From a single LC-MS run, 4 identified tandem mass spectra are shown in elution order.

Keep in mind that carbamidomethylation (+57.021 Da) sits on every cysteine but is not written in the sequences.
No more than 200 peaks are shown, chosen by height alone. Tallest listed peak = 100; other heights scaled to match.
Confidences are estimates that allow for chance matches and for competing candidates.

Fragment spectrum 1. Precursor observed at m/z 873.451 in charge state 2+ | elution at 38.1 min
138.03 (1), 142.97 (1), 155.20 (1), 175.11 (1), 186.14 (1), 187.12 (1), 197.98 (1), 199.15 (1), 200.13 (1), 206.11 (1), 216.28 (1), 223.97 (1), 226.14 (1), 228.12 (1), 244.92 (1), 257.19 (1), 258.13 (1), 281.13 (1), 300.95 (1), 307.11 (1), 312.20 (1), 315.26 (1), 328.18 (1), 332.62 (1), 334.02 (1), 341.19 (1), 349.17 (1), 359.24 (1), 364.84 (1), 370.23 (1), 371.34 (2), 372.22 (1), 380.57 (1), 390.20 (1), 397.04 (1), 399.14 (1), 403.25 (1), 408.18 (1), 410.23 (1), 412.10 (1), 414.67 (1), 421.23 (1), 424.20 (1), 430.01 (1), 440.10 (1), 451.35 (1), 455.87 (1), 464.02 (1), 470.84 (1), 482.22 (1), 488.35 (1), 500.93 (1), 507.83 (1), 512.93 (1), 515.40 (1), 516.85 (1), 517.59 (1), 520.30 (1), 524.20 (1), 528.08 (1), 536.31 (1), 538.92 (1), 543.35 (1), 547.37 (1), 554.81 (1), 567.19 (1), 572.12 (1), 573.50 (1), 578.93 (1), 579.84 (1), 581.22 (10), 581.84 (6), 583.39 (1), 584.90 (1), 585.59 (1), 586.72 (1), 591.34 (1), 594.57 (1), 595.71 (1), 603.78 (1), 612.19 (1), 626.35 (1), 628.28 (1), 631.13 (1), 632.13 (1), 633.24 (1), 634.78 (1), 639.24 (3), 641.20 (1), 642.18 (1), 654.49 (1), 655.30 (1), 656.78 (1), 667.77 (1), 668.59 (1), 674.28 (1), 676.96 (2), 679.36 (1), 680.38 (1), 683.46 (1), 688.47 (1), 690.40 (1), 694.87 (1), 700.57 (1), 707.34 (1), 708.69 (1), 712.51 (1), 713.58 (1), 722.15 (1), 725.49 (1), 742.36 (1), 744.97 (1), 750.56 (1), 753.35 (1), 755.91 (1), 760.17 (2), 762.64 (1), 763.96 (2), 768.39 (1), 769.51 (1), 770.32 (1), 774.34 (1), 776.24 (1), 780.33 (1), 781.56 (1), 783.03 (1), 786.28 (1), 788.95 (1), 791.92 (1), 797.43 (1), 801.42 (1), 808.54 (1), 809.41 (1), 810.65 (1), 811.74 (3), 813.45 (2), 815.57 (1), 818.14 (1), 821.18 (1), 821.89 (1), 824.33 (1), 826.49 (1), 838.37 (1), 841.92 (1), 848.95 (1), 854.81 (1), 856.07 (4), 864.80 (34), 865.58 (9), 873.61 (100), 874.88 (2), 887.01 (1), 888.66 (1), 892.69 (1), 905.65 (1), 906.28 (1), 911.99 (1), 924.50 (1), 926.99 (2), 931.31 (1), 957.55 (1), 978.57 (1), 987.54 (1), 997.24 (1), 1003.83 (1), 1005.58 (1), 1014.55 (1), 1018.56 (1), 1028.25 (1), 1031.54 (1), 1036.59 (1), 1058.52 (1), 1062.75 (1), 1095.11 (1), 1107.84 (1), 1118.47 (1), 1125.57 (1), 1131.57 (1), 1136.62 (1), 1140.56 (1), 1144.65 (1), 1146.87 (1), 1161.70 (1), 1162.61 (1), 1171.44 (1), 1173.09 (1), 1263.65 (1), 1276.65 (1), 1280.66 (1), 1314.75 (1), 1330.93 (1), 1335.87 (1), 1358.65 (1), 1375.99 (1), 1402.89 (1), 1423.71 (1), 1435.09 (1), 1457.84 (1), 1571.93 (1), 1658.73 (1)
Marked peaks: y1 +R 175.11; y3 +PV 371.34; y11 1014.55; y12 +F 1161.70; y12²⁺ 581.22; y13 +D 1276.65; b2 +QV 228.12; b3 +I 341.19; b12 1162.61; y7-NH3 725.49; b11-NH3 1058.52; b14-NH3 1358.65; a2 200.13; precursor-H2O²⁺ 864.80; y3+i 372.22
Possible sequences:
1. QVIEDFGGGTASGRPVR (prob. 98%)
Matched intensity: 19%
Backbone bonds with an ion: 8 of 16
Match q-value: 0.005
Order taken from the database: Q1-V2, G7-S12, G13-R14, P15-V16

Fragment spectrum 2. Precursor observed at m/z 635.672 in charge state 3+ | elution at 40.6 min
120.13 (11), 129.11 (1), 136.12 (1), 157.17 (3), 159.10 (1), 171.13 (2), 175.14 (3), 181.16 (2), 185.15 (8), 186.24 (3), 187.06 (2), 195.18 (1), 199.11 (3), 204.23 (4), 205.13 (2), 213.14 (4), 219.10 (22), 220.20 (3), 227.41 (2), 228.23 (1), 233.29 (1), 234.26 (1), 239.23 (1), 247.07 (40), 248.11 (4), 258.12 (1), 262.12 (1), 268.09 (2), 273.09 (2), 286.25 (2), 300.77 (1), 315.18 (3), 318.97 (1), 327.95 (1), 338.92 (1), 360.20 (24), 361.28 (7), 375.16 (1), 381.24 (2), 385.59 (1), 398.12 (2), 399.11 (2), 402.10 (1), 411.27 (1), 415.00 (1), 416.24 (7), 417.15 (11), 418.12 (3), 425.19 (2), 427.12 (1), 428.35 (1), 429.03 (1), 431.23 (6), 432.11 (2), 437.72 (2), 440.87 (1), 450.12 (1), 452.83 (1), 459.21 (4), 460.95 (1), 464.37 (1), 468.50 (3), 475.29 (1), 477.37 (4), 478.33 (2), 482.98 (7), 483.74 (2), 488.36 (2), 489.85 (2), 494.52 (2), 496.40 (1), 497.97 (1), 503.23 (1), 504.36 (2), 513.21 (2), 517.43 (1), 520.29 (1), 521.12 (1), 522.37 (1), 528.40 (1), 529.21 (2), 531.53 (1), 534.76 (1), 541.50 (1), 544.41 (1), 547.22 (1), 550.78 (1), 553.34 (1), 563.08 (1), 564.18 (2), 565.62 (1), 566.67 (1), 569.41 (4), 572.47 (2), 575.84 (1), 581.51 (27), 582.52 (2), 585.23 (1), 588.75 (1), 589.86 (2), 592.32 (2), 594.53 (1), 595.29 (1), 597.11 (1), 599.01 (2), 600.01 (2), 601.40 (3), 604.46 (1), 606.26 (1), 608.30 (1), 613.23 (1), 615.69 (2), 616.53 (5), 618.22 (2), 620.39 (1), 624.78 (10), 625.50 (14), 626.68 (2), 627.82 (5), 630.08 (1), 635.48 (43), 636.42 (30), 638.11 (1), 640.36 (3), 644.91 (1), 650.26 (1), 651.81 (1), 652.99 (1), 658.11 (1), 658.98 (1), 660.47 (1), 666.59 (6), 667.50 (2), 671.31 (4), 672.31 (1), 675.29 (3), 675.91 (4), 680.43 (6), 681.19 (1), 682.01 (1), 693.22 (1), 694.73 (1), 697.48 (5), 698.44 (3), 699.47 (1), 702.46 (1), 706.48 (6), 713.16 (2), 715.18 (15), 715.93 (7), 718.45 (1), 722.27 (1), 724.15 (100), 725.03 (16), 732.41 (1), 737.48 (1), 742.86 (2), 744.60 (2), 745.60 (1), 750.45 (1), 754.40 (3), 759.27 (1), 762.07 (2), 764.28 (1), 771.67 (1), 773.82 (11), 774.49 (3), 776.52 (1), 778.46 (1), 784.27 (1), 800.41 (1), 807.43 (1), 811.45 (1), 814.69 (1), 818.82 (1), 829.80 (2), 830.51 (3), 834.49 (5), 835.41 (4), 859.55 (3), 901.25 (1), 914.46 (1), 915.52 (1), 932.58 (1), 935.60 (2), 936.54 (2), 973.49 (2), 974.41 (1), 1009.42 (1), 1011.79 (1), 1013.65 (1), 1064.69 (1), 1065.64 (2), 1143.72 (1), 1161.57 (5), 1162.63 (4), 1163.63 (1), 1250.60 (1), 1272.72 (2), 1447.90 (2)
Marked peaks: y1 +R 175.14; y5 640.36; y6 +G 697.48; y7 +H 834.49; y8 +T 935.60; y10 +PE 1161.57; y10²⁺ 581.51; y11²⁺ +S 624.78; y11³⁺ 417.15; y12²⁺ +T 675.29; y13²⁺ +P 724.15; y14²⁺ +V 773.82; b2 +FV 247.07; b3 +L 360.20; b7 744.60; y1-H2O 157.17; a2 219.10; y13-H2O²⁺ or y13-NH3²⁺ 715.18; immonium F 120.13; b3+i 361.28; y6+i 698.44; b7+i 745.60; y7+i 835.41; y10+i 1162.63
Possible sequences:
1. FVLVPTSPETHGHQSLR (prob. 98%)
Matched intensity: 43%
Backbone bonds with an ion: 11 of 16
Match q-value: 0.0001
Order taken from the database: F1-V2, P8-E9, H13-L16

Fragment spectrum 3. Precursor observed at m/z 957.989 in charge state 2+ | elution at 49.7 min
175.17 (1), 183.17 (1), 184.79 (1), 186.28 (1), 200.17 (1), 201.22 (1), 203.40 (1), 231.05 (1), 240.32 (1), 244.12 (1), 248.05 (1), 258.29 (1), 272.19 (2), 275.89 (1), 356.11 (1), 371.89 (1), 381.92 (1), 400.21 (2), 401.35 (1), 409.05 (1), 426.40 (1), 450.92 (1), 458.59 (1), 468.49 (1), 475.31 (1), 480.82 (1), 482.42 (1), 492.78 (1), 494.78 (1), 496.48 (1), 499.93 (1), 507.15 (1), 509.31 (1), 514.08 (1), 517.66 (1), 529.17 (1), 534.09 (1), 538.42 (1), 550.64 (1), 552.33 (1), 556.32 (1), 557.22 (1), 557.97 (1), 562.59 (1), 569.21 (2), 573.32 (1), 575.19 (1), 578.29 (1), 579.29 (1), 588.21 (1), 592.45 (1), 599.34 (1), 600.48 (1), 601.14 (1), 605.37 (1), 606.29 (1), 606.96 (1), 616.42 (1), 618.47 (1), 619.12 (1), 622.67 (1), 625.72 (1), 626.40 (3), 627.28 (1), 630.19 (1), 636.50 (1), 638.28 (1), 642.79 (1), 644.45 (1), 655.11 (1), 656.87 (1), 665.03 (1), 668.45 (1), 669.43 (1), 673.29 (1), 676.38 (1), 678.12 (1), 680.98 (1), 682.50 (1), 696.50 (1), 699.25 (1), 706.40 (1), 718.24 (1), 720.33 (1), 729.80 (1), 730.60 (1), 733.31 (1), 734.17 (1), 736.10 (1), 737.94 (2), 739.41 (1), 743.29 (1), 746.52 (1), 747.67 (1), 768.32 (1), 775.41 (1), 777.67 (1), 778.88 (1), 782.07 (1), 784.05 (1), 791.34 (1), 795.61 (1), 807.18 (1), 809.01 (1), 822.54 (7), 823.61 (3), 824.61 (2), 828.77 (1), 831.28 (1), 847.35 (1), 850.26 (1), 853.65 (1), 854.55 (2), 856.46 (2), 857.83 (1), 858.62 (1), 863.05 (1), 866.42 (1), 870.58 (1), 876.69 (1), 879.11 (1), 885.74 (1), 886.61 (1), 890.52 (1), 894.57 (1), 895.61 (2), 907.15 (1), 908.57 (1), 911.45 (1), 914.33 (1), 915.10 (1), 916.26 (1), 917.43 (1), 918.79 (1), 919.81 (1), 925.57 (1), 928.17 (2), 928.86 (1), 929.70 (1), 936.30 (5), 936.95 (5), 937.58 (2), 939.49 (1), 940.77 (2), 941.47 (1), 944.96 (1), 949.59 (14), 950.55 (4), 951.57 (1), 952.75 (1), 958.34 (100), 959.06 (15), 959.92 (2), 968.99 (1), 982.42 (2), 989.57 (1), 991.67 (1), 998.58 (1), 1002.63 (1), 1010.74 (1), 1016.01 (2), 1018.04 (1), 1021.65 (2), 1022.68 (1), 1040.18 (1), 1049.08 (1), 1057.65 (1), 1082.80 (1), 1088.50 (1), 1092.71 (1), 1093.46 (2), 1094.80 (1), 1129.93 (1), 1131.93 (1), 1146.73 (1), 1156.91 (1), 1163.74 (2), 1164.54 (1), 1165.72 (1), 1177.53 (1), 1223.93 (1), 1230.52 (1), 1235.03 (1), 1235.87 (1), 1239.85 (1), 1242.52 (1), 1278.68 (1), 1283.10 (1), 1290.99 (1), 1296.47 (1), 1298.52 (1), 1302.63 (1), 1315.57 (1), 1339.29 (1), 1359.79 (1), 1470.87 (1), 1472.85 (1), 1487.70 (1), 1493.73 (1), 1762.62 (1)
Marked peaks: y1 +R 175.17; y2 +P 272.19; y5 +PQE 626.40; y7 +PV 822.54; y9 +AK 1021.65; y10 +A 1092.71; y11 +A 1163.74; y13²⁺ +EA 682.50; b5 552.33; b11 1093.46; y11-NH3 1146.73; y5+i 627.28; y7+i 823.61; y9+i 1022.68; y11+i 1164.54
Possible sequences:
1. FGEFAEAAAAKPVPQEPR (prob. 99%)
Matched intensity: 9%
Backbone bonds with an ion: 8 of 17
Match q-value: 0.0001
Order taken from the database: F1-A5, E6-A7, A10-K11, P12-V13, P14-E16

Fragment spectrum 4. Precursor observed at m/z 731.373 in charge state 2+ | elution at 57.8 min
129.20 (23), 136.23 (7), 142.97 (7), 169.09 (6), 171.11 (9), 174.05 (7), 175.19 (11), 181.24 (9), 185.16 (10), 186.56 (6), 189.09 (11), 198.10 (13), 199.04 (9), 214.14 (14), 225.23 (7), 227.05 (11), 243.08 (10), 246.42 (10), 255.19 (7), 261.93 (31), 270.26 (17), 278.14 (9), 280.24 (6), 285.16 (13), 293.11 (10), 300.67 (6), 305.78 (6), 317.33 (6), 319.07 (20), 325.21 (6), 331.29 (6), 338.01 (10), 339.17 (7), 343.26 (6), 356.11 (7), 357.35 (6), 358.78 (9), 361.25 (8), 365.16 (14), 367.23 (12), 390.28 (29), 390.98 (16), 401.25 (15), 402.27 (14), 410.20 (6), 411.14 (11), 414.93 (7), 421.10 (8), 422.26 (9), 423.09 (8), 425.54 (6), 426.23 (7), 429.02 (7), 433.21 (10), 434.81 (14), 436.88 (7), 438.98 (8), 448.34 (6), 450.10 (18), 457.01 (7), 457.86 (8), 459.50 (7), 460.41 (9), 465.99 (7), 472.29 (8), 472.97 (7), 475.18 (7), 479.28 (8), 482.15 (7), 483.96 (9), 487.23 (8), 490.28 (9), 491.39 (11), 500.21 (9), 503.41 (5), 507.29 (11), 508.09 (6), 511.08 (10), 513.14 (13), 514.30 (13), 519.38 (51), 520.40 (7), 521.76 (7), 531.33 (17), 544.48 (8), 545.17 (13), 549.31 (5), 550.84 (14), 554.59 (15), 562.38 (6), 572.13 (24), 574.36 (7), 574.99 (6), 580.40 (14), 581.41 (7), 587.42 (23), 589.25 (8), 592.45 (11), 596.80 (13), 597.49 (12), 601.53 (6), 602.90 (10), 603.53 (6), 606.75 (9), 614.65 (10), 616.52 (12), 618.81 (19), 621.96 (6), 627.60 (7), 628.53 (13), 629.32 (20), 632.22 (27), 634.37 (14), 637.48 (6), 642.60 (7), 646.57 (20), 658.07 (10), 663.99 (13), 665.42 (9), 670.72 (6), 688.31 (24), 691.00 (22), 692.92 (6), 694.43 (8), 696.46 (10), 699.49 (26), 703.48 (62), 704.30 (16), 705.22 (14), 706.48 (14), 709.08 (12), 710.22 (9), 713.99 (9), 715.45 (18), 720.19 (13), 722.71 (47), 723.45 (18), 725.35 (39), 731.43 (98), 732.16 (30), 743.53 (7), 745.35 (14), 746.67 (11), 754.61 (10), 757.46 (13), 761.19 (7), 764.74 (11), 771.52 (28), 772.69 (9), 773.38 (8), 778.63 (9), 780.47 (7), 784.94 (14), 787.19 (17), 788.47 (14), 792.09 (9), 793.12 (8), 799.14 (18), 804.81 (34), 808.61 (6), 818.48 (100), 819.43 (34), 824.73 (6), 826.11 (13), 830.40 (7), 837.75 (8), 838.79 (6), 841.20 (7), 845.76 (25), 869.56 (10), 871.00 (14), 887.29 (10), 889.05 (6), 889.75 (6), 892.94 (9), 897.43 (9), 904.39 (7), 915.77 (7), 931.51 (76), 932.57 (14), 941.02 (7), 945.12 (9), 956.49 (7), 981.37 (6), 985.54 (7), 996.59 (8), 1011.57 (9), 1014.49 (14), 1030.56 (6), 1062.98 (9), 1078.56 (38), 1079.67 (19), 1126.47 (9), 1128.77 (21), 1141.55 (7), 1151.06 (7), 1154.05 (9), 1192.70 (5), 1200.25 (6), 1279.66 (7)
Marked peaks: y1 +R 175.19; y4 +ASG 390.28; y5 +E 519.38; y7 +AL 703.48; y8 +D 818.48; y9 +I 931.51; y10 +M[Oxidation] 1078.56; y11 +N 1192.70; y12²⁺ +V 646.57; b2 +IG 171.11; b3 +V 270.26; b5 +NM[Oxidation] 531.33; b8 +IDA 830.40; y2-H2O 214.14; b4-NH3 367.23; b5-NH3 514.30; a5 503.41; precursor-H2O²⁺ 722.71; y5+i 520.40; y7+i 704.30; y8+i 819.43; y9+i 932.57; y10+i 1079.67
Possible sequences:
1. IGVNM[Oxidation]IDALEASGR (prob. 99%)
Matched intensity: 24%
Backbone bonds with an ion: 10 of 13
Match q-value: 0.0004
Order taken from the database: I1-G2, A11-G13

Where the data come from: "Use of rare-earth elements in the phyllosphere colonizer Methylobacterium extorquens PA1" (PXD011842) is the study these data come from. Organism of origin: Methylorubrum extorquens PA1. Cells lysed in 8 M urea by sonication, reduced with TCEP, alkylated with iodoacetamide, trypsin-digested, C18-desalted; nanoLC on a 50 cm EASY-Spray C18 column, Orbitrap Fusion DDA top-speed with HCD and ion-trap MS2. Recorded for this sample: strain: PA1; material: bacterial cells; setting: in planta (Arabidopsis thaliana phyllosphere). Protease: trypsin. The mass spectrometer used was Orbitrap Fusion, with HCD as the fragmentation method. The fragment scans are low resolution (about ±0.5 m/z).